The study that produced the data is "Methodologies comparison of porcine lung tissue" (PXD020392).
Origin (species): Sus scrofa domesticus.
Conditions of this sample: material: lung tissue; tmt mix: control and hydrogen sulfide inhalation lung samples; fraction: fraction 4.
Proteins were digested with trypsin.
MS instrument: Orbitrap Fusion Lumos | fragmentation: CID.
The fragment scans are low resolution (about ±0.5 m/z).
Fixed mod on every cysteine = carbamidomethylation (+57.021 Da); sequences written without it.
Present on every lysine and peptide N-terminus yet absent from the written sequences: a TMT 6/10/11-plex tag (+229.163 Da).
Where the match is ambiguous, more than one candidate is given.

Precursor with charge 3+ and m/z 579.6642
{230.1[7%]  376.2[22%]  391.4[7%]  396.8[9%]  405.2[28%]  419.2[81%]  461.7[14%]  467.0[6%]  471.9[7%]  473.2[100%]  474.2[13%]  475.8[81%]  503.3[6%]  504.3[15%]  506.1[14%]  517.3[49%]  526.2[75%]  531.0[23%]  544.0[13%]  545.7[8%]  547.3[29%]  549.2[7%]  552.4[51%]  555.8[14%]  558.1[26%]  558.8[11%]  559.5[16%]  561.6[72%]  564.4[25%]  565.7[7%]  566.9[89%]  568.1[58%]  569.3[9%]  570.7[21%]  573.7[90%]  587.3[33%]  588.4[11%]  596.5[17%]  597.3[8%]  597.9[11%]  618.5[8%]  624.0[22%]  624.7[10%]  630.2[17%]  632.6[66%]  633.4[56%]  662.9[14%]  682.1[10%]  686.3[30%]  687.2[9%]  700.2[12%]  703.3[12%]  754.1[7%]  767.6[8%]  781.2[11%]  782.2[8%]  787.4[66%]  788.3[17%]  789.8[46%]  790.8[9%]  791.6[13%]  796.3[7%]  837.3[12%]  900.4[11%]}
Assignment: NQNNHLTVNPK, 99%
Error: -1.6 ppm
Backbone bonds with an ion: 8 of 10
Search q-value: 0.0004
From protein: Guanylate binding protein 7 (GBP7, A0A0B8S081)
Residues: 16-26
Organism: Sus scrofa
Observed mass: 1735.971 Da
Order taken from the database: N1-Q2
Explained peaks:
mz,ion
473.2,y2+
573.7,parent-H2O+++
566.9,b8-H2O++
475.8,b6++
419.2,b5++
526.2,b7++
632.6,b9++
787.4,y5+
633.4,y9++
517.3,b7-H2O++
587.3,y3+
686.3,y4+
376.2,y1+
788.3,y5+ isotope
474.2,y2+ isotope
700.2,b4+
837.3,b5+
900.4,y6+
588.4,y3+ isotope
687.2,y4+ isotope